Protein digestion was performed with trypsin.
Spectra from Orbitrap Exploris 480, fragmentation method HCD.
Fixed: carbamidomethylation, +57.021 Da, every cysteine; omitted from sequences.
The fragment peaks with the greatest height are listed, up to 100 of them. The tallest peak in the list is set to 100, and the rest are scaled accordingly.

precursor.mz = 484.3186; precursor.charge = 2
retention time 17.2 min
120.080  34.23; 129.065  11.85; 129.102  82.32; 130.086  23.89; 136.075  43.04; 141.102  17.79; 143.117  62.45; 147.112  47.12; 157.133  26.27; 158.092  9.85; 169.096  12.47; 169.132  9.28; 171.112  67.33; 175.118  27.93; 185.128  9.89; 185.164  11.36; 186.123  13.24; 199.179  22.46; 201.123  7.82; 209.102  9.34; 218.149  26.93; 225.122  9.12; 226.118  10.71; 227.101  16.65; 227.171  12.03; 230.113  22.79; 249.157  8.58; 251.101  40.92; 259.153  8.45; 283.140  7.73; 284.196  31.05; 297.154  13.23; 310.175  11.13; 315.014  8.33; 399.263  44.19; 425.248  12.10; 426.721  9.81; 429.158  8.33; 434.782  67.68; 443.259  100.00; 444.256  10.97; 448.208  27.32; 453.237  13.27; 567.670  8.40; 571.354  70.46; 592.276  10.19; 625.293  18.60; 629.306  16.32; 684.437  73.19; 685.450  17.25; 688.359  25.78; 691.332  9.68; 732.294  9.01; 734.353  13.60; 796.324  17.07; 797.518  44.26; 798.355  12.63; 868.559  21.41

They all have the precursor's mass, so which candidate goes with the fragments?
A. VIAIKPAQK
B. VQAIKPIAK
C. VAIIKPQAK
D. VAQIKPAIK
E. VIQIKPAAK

C = VAIIKPQAK.

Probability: 0.99
Annotation: 129.102 y1-H2O, 130.086 y1-NH3, 143.117 a2, 147.112 y1, 157.133 int AI-CO, 171.112 b2, 185.128 int AI, 201.123 y2-NH3, 218.149 y2, 226.118 int PQ, 284.196 b3, 297.154 int PQA, 399.263 y7++, 425.248 y4-H2O, 434.782 y8++, 443.259 y4, 571.354 y5, 684.437 y6, 797.518 y7, 868.559 y8